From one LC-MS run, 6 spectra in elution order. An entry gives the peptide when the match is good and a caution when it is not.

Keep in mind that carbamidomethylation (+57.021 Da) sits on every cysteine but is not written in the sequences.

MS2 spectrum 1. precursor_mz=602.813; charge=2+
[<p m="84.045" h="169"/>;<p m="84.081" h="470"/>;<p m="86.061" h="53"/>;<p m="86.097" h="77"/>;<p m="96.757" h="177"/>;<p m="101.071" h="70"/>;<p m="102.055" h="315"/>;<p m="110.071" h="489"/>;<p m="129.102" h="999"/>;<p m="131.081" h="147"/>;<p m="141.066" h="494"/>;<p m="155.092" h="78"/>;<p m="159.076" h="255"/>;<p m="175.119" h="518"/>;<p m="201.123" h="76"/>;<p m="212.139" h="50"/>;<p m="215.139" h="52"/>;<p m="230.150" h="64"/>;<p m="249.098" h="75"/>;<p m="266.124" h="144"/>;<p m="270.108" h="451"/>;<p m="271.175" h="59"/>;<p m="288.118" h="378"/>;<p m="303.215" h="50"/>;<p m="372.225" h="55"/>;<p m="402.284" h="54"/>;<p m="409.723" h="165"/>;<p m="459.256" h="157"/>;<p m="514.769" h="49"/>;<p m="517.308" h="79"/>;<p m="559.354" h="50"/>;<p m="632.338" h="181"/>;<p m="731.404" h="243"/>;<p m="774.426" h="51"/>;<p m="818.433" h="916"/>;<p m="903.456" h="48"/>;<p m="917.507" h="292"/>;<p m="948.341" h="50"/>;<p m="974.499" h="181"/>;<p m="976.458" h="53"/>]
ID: GTEVSVDDVKR, firm, 99%
PTMs: none | Calculated monoisotopic mass: 1203.6095 Da
Matched peaks: y7 818.433; y1 175.119; b2-H2O 141.066; immonium K-NH3 84.081; b3-H2O 270.108; b3 288.118; immonium E 102.055; y8 917.507; b2 159.076; y6 731.404; y5 632.338; immonium E-H2O 84.045; y7++ 409.723; y8++ 459.256; a2 131.081; y4 517.308; y3 402.284; y2 303.215; y9-H2O++ 514.769

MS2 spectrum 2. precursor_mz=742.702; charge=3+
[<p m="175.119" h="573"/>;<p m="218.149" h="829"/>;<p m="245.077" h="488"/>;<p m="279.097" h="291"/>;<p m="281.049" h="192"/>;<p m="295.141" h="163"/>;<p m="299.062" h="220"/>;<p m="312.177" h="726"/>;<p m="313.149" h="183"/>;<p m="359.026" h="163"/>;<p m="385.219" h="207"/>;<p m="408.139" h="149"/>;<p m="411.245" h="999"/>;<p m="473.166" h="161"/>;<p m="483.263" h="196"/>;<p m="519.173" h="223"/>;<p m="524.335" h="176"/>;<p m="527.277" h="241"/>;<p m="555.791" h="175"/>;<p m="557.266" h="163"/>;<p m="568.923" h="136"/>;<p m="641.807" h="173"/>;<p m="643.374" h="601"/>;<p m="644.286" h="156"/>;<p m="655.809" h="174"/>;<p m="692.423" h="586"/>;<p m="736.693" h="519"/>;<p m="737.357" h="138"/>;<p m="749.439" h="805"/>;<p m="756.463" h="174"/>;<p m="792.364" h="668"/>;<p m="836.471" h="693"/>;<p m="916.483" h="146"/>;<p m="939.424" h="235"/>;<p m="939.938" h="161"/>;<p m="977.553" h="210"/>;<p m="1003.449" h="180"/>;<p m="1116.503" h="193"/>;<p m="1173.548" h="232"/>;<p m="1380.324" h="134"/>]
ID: RIDGDSSQGSIGHCLPNTLAK, good, 90%
PTMs: only the fixed ones | Calculated monoisotopic mass: 2225.0859 Da
Matched peaks: y2 218.149; b15++ 792.364; y6 643.374; precursor-H2O+++ 736.693; y9++ 527.277; b18-H2O++ 939.424; b12 1173.548; b3 385.219; int(PNT) 313.149; b10 1003.449; y10++ 555.791; b13++ 655.809; y7 756.463; b5 557.266; int(PNT-H2O) 295.141; b18-NH3++ 939.938; y8 916.483

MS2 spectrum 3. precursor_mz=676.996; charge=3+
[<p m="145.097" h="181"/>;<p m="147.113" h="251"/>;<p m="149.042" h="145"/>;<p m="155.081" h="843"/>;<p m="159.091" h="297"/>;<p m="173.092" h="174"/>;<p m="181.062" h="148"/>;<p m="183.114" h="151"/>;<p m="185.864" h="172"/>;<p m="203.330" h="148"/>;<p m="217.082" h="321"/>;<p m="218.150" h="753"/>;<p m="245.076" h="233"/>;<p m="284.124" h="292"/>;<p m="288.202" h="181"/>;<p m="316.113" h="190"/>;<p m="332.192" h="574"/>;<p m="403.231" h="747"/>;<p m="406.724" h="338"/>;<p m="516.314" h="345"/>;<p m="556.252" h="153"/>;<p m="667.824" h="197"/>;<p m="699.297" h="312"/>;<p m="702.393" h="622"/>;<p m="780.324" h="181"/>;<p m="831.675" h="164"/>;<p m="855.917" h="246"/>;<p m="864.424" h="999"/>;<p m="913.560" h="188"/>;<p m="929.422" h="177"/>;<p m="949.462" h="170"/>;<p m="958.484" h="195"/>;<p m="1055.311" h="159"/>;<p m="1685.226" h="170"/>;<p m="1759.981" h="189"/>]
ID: ATEPDRNTDAGAQWLANAK, good, 90%
PTMs: none | Calculated monoisotopic mass: 2027.9661 Da
Matched peaks: y16++ 864.424; b2-H2O 155.081; y2 218.150; y4 403.231; y6 702.393; y3 332.192; y5 516.314; int(TD) 217.082; immonium W 159.091; b3-H2O 284.124; y1 147.113; y16-NH3++ 855.917; a2 145.097; b2 173.092

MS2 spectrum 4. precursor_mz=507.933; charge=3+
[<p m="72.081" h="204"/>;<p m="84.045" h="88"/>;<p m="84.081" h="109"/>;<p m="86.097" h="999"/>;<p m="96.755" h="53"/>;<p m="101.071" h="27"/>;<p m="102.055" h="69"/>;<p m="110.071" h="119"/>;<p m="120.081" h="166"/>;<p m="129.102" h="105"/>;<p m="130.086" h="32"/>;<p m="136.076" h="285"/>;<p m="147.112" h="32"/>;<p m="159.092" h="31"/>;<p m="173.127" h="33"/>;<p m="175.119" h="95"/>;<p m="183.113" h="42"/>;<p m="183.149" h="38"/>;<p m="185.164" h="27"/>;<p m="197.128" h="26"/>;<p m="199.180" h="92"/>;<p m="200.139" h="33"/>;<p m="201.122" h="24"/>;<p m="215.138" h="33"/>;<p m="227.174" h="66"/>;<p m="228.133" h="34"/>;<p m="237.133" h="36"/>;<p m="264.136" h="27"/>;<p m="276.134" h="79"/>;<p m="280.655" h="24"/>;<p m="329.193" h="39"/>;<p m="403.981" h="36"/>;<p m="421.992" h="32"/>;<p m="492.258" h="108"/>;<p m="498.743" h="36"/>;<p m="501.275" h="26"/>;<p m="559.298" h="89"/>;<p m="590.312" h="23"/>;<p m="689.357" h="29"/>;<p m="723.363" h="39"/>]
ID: LNDPVHVM(ox)VATPGR, good, 90%
PTMs: oxidation on M8 | Calculated monoisotopic mass: 1520.7769 Da
Matched peaks: immonium L/I 86.097; immonium V 72.081; immonium H 110.071; y9++ 492.258; y1 175.119; y3 329.193; int(VH) 237.133; b2 228.133; a2 200.139; y5 501.275; int(PV) 197.128; y11++ 590.312

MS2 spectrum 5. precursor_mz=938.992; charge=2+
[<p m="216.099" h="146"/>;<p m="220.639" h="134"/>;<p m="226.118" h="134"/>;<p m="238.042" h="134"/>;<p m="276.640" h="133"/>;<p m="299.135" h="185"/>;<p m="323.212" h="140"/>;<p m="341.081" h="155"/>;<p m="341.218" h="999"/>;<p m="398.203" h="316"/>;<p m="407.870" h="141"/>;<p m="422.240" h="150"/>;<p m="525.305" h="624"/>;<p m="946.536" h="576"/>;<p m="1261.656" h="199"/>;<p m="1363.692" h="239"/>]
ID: VSGATVTGNGSPAGPVPSPPK, tentative, 60%
Matched peaks: y3 341.218; y5 525.305; y10 946.536; b5-H2O 398.203; y14 1261.656; int(PAGPV) 422.240; int(SGA) 216.099; b3-H2O 226.118

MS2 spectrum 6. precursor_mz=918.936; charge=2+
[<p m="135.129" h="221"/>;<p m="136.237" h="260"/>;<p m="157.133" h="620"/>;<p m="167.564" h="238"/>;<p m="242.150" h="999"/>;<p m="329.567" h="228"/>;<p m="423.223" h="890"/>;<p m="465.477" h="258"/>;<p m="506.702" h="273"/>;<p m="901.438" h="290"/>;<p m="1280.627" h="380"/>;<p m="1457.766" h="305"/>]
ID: ALGADEGGETDWVIFEK, tentative, 60%
Matched peaks: b3 242.150; y3 423.223; a2 157.133; y11 1280.627

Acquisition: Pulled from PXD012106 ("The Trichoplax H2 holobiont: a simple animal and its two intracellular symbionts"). The origin of the sample is Trichoplax sp. H2. Sample conditions: material: whole animals. The peptides result from digestion with trypsin. Data were collected with HCD fragmentation on Q Exactive.